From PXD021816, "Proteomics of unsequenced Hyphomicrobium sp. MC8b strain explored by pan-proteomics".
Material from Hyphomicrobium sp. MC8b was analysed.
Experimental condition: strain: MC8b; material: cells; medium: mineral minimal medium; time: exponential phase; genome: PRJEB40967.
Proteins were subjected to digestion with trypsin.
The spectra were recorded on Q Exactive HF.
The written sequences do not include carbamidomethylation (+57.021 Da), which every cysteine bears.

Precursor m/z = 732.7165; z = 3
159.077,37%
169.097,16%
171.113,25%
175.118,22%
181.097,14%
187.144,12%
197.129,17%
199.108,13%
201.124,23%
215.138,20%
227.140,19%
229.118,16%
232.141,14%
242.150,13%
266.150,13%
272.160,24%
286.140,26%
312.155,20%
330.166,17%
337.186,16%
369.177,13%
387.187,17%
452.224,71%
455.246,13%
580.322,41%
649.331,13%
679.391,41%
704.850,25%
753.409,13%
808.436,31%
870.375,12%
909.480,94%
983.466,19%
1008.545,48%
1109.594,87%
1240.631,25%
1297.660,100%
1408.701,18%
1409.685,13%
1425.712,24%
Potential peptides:
- SALTDLGLQGMTVTEVKGYGR (firm, 99%)
Mods: none | Molecular formula: C94H158N26O32S | Theoretical neutral mass: 2195.1256 Da | Share of listed intensity explained: 86% | Order not fixed by the main ion series: S1-A2, T4-L8, G18-Y19
Labelled peaks: b2 159.08, int(LG) 171.11, y1 175.12, int(LT-CO) 187.14, int(LT-H2O) 197.13, int(TV) 201.12, int(LT) 215.14, int(DL) 229.12, y2 232.14, int(LQ) 242.15, b3 272.16, int(DLG) 286.14, int(LTD-H2O) 312.16, int(LTD) 330.17, int(TDLG) 387.19, y4 452.22, y8 2+ 455.25, y5 580.32, y12 2+ 649.33, y6 679.39, y13-NH3 2+ 704.85, b8-H2O 753.41, y7 808.44, y8 909.48, y9 1008.55, y10 1109.59, y11 1240.63, y12 1297.66, y13-NH3 1408.70, y13 1425.71